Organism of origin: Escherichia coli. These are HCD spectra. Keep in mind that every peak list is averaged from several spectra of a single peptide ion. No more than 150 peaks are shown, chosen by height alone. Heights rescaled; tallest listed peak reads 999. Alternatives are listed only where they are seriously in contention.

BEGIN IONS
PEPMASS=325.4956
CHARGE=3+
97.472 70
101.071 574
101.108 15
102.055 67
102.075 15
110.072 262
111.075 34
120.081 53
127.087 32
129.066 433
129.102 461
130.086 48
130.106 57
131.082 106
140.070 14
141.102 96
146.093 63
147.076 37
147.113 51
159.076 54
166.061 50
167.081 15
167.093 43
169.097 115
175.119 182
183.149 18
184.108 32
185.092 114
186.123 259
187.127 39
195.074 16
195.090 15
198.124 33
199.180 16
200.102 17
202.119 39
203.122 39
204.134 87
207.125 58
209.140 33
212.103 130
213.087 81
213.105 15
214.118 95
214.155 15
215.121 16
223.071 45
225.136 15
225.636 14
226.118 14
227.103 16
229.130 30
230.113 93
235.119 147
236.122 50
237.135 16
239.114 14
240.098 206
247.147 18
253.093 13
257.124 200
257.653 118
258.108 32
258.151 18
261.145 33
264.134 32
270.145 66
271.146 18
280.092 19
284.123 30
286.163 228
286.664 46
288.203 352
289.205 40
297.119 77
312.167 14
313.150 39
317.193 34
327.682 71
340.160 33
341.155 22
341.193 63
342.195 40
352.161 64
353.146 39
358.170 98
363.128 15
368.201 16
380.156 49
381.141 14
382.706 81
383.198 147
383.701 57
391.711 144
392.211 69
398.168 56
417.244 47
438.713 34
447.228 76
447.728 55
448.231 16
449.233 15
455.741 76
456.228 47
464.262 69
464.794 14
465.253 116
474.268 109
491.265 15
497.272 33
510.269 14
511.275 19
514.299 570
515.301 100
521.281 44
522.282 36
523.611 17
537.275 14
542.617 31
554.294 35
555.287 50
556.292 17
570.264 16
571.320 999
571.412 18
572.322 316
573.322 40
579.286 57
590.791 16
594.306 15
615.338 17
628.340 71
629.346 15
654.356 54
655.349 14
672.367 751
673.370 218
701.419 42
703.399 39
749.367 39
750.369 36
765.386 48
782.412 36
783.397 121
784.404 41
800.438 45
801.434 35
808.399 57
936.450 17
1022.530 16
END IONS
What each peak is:
175.119	y1+ +R
288.203	y2+ +L
417.244	y3+ +E
474.268	y4+ +G
571.320	y5+ +P
286.163	y5++
129.066	b2+ +GA
257.124	b3+ +Q
554.294	y5-NH3+
654.356	y6-CH4SO+
782.412	y7-CH4SO+
239.114	b3-H2O+
240.098	b3-NH3+
340.160	b4-CH4SO+
101.071	a2+
229.130	a3+
284.123	internal-PGE
102.055	imm. E
102.075	a2+ iso1
286.664	y5++ iso1
289.205	y2+ iso1
572.322	y5+ iso1
573.322	y5+ iso2
655.349	y6-CH4SO+ iso1
Candidates, best first: {"GAQM[Oxidation]PGELR": "99%"}
Modifications: oxidation on M4 | Theoretical neutral mass: 973.4651 Da | Share of listed intensity explained: 34% | Bond coverage: 7 of 8